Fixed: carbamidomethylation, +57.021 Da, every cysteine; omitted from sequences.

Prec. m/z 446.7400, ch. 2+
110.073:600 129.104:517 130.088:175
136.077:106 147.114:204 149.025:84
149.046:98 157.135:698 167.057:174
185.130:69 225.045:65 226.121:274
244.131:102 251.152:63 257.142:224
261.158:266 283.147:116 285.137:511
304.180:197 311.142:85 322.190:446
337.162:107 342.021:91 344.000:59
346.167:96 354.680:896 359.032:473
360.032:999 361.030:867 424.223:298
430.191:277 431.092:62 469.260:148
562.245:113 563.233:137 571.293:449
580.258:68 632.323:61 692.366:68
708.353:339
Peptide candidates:
- AIHFYNK (0.99)
Precursor mass error: +5.8 ppm; Matched intensity: 63%; Source protein: Stress-induced-phosphoprotein 1 (STIP1, P31948); Position in protein: 319-325; Observed mass: 891.465 Da
Ion assignments: 110.073 Imm-H, 129.104 y1-H2O, 130.088 y1-NH3, 136.077 Imm-Y, 147.114 y1, 157.135 a2, 185.130 b2, 244.131 y2-NH3, 251.152 int IH, 257.142 int HF-CO, 261.158 y2, 283.147 int FY-CO, 285.137 int HF, 304.180 b3-H2O, 311.142 int FY, 322.190 b3, 346.167 y5-NH3(2+), 354.680 y5(2+), 424.223 y3, 469.260 b4, 562.245 int HFYN, 571.293 y4, 632.323 b5, 708.353 y5

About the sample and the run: The sample was taken from Homo sapiens. These are HCD spectra.